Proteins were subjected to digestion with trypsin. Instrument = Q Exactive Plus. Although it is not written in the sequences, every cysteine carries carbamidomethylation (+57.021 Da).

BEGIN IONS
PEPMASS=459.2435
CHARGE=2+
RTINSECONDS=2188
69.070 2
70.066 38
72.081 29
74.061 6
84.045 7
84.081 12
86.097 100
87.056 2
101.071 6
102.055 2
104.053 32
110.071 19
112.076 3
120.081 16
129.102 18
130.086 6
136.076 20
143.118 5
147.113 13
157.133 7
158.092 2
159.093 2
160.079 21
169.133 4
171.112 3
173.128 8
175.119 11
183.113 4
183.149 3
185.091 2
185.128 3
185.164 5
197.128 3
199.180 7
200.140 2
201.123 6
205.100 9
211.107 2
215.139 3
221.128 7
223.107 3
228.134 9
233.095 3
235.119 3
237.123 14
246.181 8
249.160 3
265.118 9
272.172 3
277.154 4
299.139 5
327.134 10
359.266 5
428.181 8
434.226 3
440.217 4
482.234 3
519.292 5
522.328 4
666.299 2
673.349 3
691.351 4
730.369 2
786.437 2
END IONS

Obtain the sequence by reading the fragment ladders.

The precursor at m/z 459.2435 with charge 2+ has a neutral mass of 916.472 Da.

From a start of water plus a proton (19.018), the y ions read from the C-terminal end:
y1 147.113: +128.095 = K
y2 246.181: +99.068 = V
y3 359.266: +113.085 = L/I
y4 522.328: +163.062 = Y
y6 786.437: +264.109 = possibly T + Y
From the last y ion to the intact peptide (MH+): 131.04 = M

Sequence with mass gaps: M(264.109 Da)YLVK. L stands for leucine or isoleucine, which have the same mass.

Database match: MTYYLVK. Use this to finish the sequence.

The gap of 264.109 is TY, calculated 264.111.
Total: 916.473 Da calculated, 916.472 Da from the precursor.

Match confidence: 99%
Assigned peaks:
147.113	y1
246.181	y2
359.266	y3
522.328	y4
786.437	y6
233.095	b2
129.102	y1-H2O
130.086	y1-NH3
205.100	a2
237.123	int. TY-CO
249.160	int. YL-CO
265.118	int. TY
277.154	int. YL
299.139	int. YY-CO
327.134	int. YY
428.181	int. TYY
440.217	int. YYL
72.081	immonium V
74.061	immonium T
84.081	immonium K-NH3
86.097	immonium L/I
104.053	immonium M
136.076	immonium Y